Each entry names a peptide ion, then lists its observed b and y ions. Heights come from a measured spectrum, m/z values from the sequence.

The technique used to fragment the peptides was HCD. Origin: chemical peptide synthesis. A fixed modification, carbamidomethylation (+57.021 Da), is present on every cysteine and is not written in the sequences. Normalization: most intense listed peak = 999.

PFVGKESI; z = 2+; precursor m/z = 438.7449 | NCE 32
(132.102, 230) y1
(245.128, 999) b2
(329.682, 20) b6(2+)
(344.197, 110) b3
(348.177, 60) y3
(373.198, 80) b7(2+)
(401.218, 40) b4
(476.271, 200) y4
(529.313, 50) b5
(533.293, 809) y5
(632.361, 789) y6
(658.356, 40) b6
(745.388, 50) b7
(779.430, 490) y7

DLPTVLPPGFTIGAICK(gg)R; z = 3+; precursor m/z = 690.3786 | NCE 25
(175.119, 10) y1
(229.118, 50) b2
(345.689, 10) y4(2+)
(409.719, 40) y6(2+)
(427.219, 20) b4
(466.261, 40) y7(2+)
(516.785, 20) y8(2+)
(526.287, 40) b5
(577.287, 80) y3
(639.371, 50) b6
(667.356, 30) y11(2+)
(690.372, 180) y4
(715.882, 999) y12(2+)
(761.409, 50) y5
(772.424, 300) y13(2+)
(818.430, 220) y6
(821.958, 60) y14(2+)
(872.482, 50) y15(2+)
(921.009, 120) y16(2+)
(931.514, 40) y7
(1032.562, 20) y8
(1333.704, 30) y11
(1430.757, 30) y12

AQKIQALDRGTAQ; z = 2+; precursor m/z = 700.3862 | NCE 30
(147.076, 227) y1
(200.103, 454) b2
(218.114, 68) y2
(328.198, 227) b3
(441.282, 568) b4
(532.284, 91) y5
(569.341, 114) b5
(591.833, 114) b11(2+)
(600.838, 636) y11(2+)
(627.352, 136) b12(2+)
(640.378, 68) b6
(647.311, 159) y6
(664.868, 45) y12(2+)
(760.395, 182) y7
(831.432, 477) y8
(959.490, 999) y9
(1072.575, 681) y10
(1200.670, 250) y11
(1253.696, 68) b12

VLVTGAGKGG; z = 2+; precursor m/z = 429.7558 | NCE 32
(133.061, 549) y2
(213.160, 999) b2
(261.156, 210) y3
(312.228, 60) b3
(318.177, 250) y4
(389.214, 130) y5
(446.236, 440) y6
(547.283, 769) y7
(646.352, 519) y8
(759.436, 90) y9

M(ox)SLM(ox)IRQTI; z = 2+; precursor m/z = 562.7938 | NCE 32
(132.102, 200) y1
(233.150, 230) y2
(235.075, 609) b2
(348.159, 519) b3
(361.208, 50) y3
(382.693, 30) b6(2+)
(389.218, 40) y6(2+)
(445.760, 80) y7(2+)
(446.723, 110) b7(2+)
(489.276, 20) y8(2+)
(495.194, 220) b4
(497.246, 110) b8(2+)
(517.309, 819) y4
(608.278, 20) b5
(630.393, 909) y5
(764.379, 80) b6
(777.429, 999) y6
(890.513, 539) y7
(892.438, 100) b7
(977.545, 330) y8
(993.486, 50) b8